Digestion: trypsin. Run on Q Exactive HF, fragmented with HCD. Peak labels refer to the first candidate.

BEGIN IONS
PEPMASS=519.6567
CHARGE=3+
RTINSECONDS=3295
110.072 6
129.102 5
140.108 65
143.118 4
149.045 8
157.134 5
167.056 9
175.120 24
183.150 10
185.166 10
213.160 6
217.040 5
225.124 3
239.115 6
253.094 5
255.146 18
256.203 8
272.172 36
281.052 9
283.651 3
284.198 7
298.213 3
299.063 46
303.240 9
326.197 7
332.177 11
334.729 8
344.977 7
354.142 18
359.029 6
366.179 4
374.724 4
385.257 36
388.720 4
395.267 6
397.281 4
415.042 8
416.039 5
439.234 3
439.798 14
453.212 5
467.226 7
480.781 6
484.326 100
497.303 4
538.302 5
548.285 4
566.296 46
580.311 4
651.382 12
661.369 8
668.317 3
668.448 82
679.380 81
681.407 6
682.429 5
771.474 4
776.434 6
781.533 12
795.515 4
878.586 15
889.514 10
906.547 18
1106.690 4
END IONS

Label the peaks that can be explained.
175.120  y1
272.172  y2
385.257  y3
484.326  y4
668.448  y5
334.729  y5++
781.533  y6
878.586  y7
439.798  y7++
1106.690  y9
213.160  b2
566.296  b5
283.651  b5++
679.380  b6
776.434  b7
388.720  b7++
889.514  b8
255.146  y2-NH3
548.285  b5-H2O
661.369  b6-H2O
185.166  a2
538.302  a5
651.382  a6
239.115  internal TH
253.094  internal HD
256.203  internal K[+56.0262]V-CO
284.198  internal K[+56.0262]V
298.213  internal IK[+56.0262]
354.142  internal THD
366.179  internal HDI
395.267  internal PIK[+56.0262]
397.281  internal IK[+56.0262]V
453.212  internal VTHD
467.226  internal THDI
110.072  imm(H)

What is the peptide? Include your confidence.
IVTHDIPIK[+56.0262]VIPR
Match confidence: 90%

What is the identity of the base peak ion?
Ion y4 is the peak at m/z 484.326: the last 4 residues (VIPR), charge 1+.